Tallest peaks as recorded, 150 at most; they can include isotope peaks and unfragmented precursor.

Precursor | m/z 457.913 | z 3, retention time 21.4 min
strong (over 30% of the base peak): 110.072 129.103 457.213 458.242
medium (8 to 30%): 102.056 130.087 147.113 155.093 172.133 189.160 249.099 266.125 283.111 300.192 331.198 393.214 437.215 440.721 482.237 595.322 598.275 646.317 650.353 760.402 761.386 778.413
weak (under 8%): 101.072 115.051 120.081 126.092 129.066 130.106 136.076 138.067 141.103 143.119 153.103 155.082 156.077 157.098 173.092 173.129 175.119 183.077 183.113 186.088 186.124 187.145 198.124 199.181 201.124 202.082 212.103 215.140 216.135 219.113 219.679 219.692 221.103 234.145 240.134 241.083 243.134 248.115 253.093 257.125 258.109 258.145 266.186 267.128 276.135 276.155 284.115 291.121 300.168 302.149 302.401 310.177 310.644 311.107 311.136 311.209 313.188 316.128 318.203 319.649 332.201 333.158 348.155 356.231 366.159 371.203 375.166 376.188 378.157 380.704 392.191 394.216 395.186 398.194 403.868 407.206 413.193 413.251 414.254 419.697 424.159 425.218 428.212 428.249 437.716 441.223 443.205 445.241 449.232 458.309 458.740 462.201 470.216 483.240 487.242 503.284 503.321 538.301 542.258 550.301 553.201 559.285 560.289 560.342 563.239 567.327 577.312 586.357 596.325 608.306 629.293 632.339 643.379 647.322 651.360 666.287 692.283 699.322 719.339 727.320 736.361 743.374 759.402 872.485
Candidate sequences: {"EAGK[+114.0429]ILSNNPSK": "high, 99%"}
Modifications: a diglycine remnant of ubiquitin on K4 | Calculated monoisotopic mass: 1370.7154 Da | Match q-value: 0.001 | From protein: Glutathione synthetase (GSS, P48637) | Location: 175-186 | Measured neutral mass: 1370.717 Da | Residues the ladder does not order: E1-G3
Explained peaks:
m/z 129.10: y1-18
m/z 331.20: y3
m/z 646.32: y6
m/z 147.11: y1
m/z 482.24: b4-18
m/z 130.09: y1-17
m/z 595.32: b5-18
m/z 102.06: a1
m/z 759.40: y7
m/z 647.32: y6 M+1
m/z 183.08: b2-18
m/z 445.24: y4
m/z 173.09: a2
m/z 413.25: GK[+114.0429]I internal
m/z 428.21: y4-17
m/z 234.15: y2
m/z 559.29: y5
m/z 596.33: b5-18 M+1
m/z 313.19: y3-18
m/z 483.24: b4-18 M+1
m/z 332.20: y3 M+1
m/z 157.10: y3-18^2
m/z 560.29: y5 M+1
m/z 216.14: y2-18
m/z 316.13: SNN internal
m/z 542.26: y5-17
m/z 629.29: y6-17
m/z 428.25: ILSN internal
m/z 130.11: y1-18 M+1
m/z 371.20: y7-18^2
m/z 258.11: b3
m/z 872.49: y8
m/z 414.25: GK[+114.0429]I internal M+1

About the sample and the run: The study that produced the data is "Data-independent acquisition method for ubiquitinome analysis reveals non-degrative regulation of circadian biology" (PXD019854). The sample was prepared from Homo sapiens. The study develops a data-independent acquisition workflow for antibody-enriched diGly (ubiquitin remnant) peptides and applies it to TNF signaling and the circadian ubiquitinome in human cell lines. Protein digestion was performed with trypsin. How were the spectra acquired? On Q Exactive, using HCD.